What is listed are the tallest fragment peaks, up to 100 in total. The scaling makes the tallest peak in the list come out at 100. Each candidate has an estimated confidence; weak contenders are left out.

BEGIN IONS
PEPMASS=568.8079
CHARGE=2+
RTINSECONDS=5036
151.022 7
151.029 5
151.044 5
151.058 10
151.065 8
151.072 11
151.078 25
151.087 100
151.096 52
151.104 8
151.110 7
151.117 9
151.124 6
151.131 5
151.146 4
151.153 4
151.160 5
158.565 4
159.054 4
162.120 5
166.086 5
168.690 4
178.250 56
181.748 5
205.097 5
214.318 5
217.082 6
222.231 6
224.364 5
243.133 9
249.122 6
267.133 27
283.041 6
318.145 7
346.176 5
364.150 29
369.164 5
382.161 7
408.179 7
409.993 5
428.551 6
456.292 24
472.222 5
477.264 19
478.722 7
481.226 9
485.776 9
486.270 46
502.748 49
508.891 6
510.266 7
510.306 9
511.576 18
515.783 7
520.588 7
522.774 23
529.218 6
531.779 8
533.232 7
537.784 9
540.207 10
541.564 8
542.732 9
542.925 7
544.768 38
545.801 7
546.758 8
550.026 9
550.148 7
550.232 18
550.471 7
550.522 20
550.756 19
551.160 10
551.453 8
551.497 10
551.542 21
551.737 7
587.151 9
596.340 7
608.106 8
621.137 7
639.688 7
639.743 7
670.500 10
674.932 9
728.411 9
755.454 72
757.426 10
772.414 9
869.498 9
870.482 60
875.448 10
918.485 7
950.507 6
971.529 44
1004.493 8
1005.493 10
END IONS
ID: VSLRLWDTF
Posterior probability: 99%
Next best: none found
Precursor mass error: -1.2 ppm | Share of listed intensity explained: 28% | Cleavages seen: 5 of 8
Assignments: 755.454 is b6+; 870.482 is b7+; 486.270 is b8++; 971.529 is b8+; 364.150 is y3-H2O+; 267.133 is y2+; 456.292 is b4+; 477.264 is b8-H2O++; 550.232 is y4-H2O+; 382.161 is y3+; 510.266 is y8-H2O++; 950.507 is y7+; 249.122 is y2-H2O+; 166.086 is y1+

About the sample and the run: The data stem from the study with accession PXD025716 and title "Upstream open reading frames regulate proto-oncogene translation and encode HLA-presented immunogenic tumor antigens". In terms of species, the sample is from Homo sapiens. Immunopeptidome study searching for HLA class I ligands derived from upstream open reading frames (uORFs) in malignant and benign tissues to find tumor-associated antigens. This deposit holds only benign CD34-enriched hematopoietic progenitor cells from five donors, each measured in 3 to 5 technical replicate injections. The sample: material: CD34-enriched hematopoietic progenitor cells from mobilized blood; clinical group: benign (no hematological malignancy); extract: HLA class I peptides (W6/32 immunoaffinity); method: nano-LC-MS/MS, Orbitrap Fusion Lumos, CID, positive. A protease was not used on the sample before the peptides were measured. How were the ions fragmented? By CID.